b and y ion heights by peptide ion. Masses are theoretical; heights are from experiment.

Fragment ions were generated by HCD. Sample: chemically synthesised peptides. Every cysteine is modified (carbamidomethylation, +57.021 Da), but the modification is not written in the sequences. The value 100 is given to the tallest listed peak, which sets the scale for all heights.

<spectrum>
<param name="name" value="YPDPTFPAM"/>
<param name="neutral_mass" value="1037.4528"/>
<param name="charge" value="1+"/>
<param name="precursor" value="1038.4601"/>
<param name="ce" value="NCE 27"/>
<masses>261.123 318.148 376.150 465.217 473.203 574.251 663.317 721.319 778.344 818.372 875.397 889.409</masses>
<heights>5 30 12 21 3 15 36 100 3 5 7 13</heights>
<ion>"b2+" "y3+" "b3+" "y4+" "b4+" "b5+" "y6+" "b6+" "y7+" "b7+" "y8+" "b8+"</ion>
</spectrum>

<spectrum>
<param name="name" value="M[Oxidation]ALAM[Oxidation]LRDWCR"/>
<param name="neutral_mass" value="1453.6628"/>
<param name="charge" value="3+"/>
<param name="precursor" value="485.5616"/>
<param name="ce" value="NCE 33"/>
<masses>175.119 219.080 332.164 335.150 396.682 453.224 521.229 526.742 562.260 618.802 636.256 654.321</masses>
<heights>23 21 10 4 6 24 30 18 100 64 9 35</heights>
<ion>"y1+" "b2+" "b3+" "y2+" "y5++" "y6++" "y3+" "y7++" "y8++" "y9++" "y4+" "y10++"</ion>
</spectrum>

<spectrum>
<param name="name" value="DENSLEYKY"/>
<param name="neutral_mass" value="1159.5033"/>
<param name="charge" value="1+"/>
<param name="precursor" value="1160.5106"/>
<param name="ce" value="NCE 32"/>
<masses>245.077 310.176 359.120 446.152 473.239 559.236 602.282 688.278 715.366 802.398 851.342 916.441 979.437 1045.484</masses>
<heights>48 74 58 100 50 35 32 53 9 9 12 12 6 6</heights>
<ion>"b2+" "y2+" "b3+" "b4+" "y3+" "b5+" "y4+" "b6+" "y5+" "y6+" "b7+" "y7+" "b8+" "y8+"</ion>
</spectrum>

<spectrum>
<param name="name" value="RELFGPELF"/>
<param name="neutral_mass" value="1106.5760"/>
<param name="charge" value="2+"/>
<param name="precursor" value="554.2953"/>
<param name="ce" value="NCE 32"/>
<masses>166.086 279.170 286.151 350.692 399.235 415.214 546.303 603.325 700.378 829.420 942.504</masses>
<heights>25 11 1 2 4 3 11 35 2 100 19</heights>
<ion>"y1+" "y2+" "b2+" "b6++" "b3+" "b7++" "b4+" "b5+" "b6+" "b7+" "b8+"</ion>
</spectrum>

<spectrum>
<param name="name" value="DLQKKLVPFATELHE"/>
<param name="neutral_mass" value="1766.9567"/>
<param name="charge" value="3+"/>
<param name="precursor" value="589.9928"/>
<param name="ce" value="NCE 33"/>
<masses>148.060 229.118 285.119 314.650 357.177 363.729 398.203 413.263 461.790 472.230 485.272 527.246 535.324 570.842 613.367 628.294 642.353 685.888 699.331 706.401 726.451 742.430 770.430 825.519 846.399 943.452 1042.520 1155.604</masses>
<heights>5 29 88 2 14 6 29 17 4 100 4 10 2 2 13 28 2 3 56 3 20 2 1 34 31 41 2 1</heights>
<ion>"y1+" "b2+" "y2+" "y5++" "b3+" "b6++" "y3+" "b7++" "b8++" "y8++" "b4+" "y4+" "b9++" "b10++" "b5+" "y5+" "y11++" "b12++" "y6+" "y12++" "b6+" "b13++" "y13++" "b7+" "y7+" "y8+" "y9+" "y10+"</ion>
</spectrum>

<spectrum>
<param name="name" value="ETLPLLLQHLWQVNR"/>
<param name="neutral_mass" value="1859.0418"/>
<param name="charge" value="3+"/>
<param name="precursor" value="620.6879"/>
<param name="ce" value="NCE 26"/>
<masses>231.098 289.162 344.182 388.230 476.759 516.289 540.789 597.331 653.873 702.368 710.415 758.941 815.483 952.511 1080.570 1193.654</masses>
<heights>7 2 1 2 3 4 3 16 24 9 13 100 15 6 3 2</heights>
<ion>"b2+" "y2+" "b3+" "y3+" "y7++" "y4+" "y8++" "y9++" "y10++" "y5+" "y11++" "y12++" "y13++" "y7+" "y8+" "y9+"</ion>
</spectrum>